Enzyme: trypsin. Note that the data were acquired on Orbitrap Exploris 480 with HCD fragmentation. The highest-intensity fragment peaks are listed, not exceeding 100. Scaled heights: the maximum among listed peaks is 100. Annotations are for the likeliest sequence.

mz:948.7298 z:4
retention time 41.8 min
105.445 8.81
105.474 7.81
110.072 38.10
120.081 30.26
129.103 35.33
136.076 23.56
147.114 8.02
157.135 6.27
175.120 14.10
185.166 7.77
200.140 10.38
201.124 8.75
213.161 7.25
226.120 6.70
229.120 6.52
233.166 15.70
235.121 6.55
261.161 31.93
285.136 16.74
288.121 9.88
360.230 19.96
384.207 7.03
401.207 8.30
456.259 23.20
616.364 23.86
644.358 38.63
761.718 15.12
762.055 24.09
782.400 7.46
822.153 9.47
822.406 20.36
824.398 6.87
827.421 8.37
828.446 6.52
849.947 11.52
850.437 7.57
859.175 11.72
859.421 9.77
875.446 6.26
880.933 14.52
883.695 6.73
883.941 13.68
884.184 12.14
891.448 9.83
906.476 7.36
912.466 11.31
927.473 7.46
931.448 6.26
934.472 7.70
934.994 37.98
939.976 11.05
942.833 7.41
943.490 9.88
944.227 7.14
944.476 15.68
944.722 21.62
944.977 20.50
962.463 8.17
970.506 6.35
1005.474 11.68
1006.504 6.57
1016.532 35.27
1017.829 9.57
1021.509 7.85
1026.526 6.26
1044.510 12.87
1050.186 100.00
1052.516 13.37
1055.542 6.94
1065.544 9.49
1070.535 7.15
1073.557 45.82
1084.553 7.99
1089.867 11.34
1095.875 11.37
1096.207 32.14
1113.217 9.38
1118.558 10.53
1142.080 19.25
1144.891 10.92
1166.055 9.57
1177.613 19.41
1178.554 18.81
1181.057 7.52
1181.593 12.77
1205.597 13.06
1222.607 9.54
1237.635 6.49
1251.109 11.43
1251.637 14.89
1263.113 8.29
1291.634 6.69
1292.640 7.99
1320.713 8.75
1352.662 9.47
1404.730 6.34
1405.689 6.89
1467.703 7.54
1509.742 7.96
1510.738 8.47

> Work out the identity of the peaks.
110.072: imm(H), 120.081: imm(F), 136.076: imm(Y), 175.120: y1, 185.166: int LV-CO, 201.124: int LS, 213.161: int LV, 229.120: int EV, 233.166: a2, 235.121: int HP, 261.161: b2, 285.136: int FH, 360.230: b3, 384.207: int VFH, 401.207: int GLTE, 456.259: y4, 616.364: a5, 644.358: b5, 761.718: y20^3, 762.055: y20^3 isotope, 828.446: b7, 849.947: y15^2, 880.933: b14^2, 906.476: y16^2, 927.473: y8, 934.994: y17^2, 944.227: precursor-H2O^4, 944.476: precursor-NH3^4, 944.722: precursor-NH3^4 isotope, 944.977: precursor-NH3^4 2nd isotope, 962.463: b15^2, 1016.532: y18^2, 1017.829: b26^3, 1026.526: y9, 1050.186: y27^3, 1073.557: y19^2, 1095.875: y28^3, 1096.207: y28^3 isotope, 1142.080: y20^2, 1144.891: y29^3, 1177.613: y21^2, 1251.109: y22^2, 1251.637: y11-NH3, 1291.634: b10, 1292.640: b10 isotope, 1509.742: b12, 1510.738: b12 isotope

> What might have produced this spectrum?
1. FLVFHPSWNYFAHNYGLTELSIEVEGREPSPR - 99%

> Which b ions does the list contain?
b2, b3, b5, b7, b10, b12, b14, b15 and b26.

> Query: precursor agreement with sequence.
The calculated value is m/z 948.7206, and the resulting error is +9.7 ppm.

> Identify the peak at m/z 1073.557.
What appears at m/z 1073.557 is y19^2, namely the last 19 residues (NYGLTELSIEVEGREPSPR), charge 2+.